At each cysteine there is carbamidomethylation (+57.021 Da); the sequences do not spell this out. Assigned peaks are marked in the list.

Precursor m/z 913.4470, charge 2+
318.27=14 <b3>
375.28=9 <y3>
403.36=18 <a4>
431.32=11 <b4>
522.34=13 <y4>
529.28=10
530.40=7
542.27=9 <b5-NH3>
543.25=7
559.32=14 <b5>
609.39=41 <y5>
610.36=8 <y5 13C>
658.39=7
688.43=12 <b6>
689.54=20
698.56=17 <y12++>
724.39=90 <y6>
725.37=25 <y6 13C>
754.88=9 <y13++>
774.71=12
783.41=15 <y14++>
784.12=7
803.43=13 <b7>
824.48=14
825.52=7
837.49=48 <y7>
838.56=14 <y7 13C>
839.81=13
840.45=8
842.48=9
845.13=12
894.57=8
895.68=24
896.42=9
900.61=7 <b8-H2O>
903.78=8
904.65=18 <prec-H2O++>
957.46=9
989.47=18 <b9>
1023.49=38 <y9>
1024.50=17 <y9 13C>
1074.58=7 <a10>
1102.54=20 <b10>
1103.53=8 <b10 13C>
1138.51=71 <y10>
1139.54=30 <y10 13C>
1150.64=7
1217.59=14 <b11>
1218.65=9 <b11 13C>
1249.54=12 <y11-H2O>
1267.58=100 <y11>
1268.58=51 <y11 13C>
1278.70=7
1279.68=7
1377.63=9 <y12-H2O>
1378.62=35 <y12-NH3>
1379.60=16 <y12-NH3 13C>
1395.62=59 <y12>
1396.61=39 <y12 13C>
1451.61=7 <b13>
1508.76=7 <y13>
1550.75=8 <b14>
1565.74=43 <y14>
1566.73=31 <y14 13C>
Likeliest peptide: FIGLQEDDAIDSFVEK
Assignment confidence: very high, 99%
PTMs: none
Molecular formula: C82H124N18O29
Explained intensity: 83%
Bond coverage: 12 of 15
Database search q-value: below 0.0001
Neutral mass: 1824.879 Da

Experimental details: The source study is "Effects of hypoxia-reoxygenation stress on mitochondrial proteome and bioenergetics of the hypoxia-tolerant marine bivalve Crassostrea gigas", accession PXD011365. The material is from Magallana gigas. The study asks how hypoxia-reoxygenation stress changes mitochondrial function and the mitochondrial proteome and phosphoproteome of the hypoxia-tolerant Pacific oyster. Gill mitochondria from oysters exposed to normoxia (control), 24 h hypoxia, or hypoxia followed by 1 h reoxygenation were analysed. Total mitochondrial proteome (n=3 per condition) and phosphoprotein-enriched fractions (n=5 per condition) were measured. Sample conditions: material: gill mitochondria; extract: phosphoprotein-enriched mitochondrial proteins. The proteins had been digested by trypsin. Fragment masses are of low resolution, good to about 0.5 m/z.